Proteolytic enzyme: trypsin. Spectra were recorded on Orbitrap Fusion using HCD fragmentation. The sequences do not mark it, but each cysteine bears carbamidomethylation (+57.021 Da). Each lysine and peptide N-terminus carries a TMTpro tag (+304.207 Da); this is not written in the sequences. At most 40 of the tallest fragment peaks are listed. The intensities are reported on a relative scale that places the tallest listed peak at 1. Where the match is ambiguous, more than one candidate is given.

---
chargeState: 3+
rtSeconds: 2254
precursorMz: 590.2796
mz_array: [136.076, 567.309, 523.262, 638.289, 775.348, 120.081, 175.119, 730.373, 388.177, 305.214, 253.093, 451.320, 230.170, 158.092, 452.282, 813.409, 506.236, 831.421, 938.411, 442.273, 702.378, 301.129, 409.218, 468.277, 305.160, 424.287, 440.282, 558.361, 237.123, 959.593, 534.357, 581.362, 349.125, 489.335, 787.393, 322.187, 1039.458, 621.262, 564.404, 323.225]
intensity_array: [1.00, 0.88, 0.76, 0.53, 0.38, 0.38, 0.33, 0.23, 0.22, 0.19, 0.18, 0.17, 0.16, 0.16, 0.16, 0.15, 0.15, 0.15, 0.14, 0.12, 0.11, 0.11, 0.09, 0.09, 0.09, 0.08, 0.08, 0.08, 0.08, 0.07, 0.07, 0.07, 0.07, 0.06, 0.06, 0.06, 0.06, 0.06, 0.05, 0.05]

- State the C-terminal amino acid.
  Arginine, written R.

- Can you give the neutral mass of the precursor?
  The expression (m/z − 1.00728) × 3 evaluates to 1767.817 Da.

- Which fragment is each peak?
  120.08 immonium F, 136.08 immonium Y, 158.09 y1-NH3, 175.12 y1, 253.09 internal-HD, 301.13 internal-YH, 305.16 y2-NH3, 305.21 tag ion, 322.19 y2, 388.18 y6 2+, 409.22 y3, 424.29 a1, 452.28 b1, 506.24 y4-NH3, 523.26 y4, 567.31 b2, 621.26 y5-NH3, 638.29 y5, 702.38 a3, 730.37 b3, 775.35 y6, 813.41 b4-H2O, 831.42 b4, 938.41 y7, 1039.46 y8

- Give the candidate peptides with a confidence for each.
  FDYTYHDNSFR
Confidence in the match: 99%
Other possibilities: none in contention

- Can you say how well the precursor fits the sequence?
  The m/z should be 590.2799 in theory, so the error is -0.4 ppm.

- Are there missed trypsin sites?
  None.

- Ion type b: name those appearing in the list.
  b1, b2, b3 and b4.